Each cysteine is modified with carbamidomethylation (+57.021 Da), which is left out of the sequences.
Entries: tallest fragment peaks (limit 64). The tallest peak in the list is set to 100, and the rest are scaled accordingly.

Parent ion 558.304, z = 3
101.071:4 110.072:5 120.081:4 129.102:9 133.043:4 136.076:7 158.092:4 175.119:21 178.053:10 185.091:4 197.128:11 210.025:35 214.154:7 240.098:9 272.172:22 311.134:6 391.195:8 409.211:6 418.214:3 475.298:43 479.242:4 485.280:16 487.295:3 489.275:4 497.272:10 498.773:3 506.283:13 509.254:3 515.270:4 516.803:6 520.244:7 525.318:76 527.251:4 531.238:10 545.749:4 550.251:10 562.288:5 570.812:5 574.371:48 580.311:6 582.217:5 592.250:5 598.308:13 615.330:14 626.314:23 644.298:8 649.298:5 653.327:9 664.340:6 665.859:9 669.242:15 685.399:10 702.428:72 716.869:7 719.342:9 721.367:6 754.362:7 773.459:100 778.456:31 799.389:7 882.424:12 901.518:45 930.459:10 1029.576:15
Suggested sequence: QLTTAEQQAQVATKR
Confidence: 99%
Modifications: none
Calculated mass: 1671.8904 Da
Matched intensity: 51%
Cleavages seen: 9 of 14
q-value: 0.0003
Species: Chlamydomonas reinhardtii
Stretches of unproven order: Q1-T3, A5-E6, A12-K14
Annotated peaks: 101.071 -> a1, 158.092 -> y1-NH3, 175.119 -> y1, 214.154 -> a2, 475.298 -> y4, 497.272 -> b5-H2O, 506.283 -> y9-H2O++, 570.812 -> y10-H2O++, 574.371 -> y5, 615.330 -> y11++, 626.314 -> b6-H2O, 665.859 -> y12++, 685.399 -> y6-NH3, 702.428 -> y6, 754.362 -> b7-H2O, 773.459 -> y7, 882.424 -> b8-H2O, 901.518 -> y8, 1029.576 -> y9

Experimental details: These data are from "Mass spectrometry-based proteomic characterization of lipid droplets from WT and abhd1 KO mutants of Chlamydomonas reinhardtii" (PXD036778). Organism: Chlamydomonas reinhardtii. Experimental condition: material: isolated lipid droplets; treatment: nitrogen starvation; genotype: abhd1-1 knockout. Protein digestion was performed with trypsin. Spectrometer: Q Exactive HF.